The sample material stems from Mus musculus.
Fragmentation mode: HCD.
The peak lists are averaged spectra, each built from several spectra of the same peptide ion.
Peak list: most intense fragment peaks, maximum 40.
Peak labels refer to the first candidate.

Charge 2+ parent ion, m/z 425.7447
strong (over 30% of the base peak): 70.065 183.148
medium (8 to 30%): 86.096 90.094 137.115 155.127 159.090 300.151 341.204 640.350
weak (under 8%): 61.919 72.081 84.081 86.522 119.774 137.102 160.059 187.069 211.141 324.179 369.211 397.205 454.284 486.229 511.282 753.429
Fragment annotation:
m/z 640.350: y6
m/z 211.141: b2
m/z 183.148: a2
m/z 70.065: imm P
m/z 86.096: imm L/I
m/z 159.090: imm W
Interpretation: LPGPWLPA - 60%